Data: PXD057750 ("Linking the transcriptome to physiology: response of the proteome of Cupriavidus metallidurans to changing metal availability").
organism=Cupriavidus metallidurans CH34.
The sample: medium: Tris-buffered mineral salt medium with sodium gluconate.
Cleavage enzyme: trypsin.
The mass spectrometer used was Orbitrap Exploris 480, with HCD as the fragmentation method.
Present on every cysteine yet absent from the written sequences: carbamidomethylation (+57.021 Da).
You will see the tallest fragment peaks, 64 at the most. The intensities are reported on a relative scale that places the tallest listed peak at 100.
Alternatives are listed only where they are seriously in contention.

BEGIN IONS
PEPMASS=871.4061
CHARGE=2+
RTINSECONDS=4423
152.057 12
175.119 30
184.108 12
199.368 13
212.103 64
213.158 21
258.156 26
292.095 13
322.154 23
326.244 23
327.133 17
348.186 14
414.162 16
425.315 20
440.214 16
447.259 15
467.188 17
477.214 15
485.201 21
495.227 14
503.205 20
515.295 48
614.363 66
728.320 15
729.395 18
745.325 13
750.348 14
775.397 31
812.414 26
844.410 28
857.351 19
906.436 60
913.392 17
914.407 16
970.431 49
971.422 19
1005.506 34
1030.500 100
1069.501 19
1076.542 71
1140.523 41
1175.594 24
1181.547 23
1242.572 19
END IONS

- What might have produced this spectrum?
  {"AGSTDAVAVGYALEDM(ox)R": 0.99}

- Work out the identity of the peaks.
  * 175.12 = y1+
* 258.16 = y2-CH4SO+
* 322.15 = y2+
* 414.16 = b5-H2O+
* 477.21 = y8-NH3++
* 485.20 = b6-H2O+
* 503.21 = b6+
* 750.35 = y6+
* 906.44 = y8-CH4SO+
* 970.43 = y8+
* 1005.51 = y9-CH4SO+
* 1069.50 = y9+
* 1076.54 = y10-CH4SO+
* 1140.52 = y10+